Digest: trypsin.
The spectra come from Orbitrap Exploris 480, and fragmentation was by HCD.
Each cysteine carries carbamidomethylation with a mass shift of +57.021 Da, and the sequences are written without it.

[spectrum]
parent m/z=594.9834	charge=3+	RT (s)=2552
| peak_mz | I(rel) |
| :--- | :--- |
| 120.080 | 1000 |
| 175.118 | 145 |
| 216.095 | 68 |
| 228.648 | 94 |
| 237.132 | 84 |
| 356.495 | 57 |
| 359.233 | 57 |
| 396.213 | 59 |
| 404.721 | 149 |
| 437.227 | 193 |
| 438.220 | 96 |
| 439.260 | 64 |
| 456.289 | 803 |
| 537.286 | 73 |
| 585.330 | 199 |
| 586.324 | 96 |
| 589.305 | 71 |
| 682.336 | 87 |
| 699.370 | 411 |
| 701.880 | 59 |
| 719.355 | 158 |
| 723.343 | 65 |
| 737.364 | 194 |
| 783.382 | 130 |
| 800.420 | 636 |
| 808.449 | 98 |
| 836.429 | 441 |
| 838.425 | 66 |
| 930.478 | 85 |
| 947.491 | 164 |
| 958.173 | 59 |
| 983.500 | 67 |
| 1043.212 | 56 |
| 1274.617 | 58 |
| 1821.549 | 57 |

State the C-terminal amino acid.
It is arginine (R).

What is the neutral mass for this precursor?
1781.928 Da; that is (m/z − 1.00728) times 3.

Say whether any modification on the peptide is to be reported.
Nope.

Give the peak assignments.
175.118: y1 +R
359.233: y3 +AL
456.289: y4 +P
228.648: y4++
585.330: y5 +E
699.370: y6 +N
800.420: y7 +T
947.491: y8 +F
437.227: b3 +LWH
737.364: b6 +VSN
836.429: b7 +V
983.500: b8 +F
439.260: y4-NH3
682.336: y6-NH3
783.382: y7-NH3
719.355: b6-H2O
589.305: prec-NH3+++
216.095: int(TN)
237.132: int(HV)
120.080: imm. F

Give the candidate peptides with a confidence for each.
LWHVSNVFTNEPALR
Match confidence: confident, 99%
Other candidates: n/a

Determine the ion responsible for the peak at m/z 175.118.
Assignment for m/z 175.118: y1, i.e. the last residue (R), charge 1+.

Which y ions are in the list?
y1, y3, y4, y5, y6, y7 and y8.

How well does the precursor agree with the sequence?
The computed m/z is 594.9810; the error is therefore +4.0 ppm.

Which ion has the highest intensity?
Peak at m/z 120.080, assigned imm. F: the immonium ion of phenylalanine.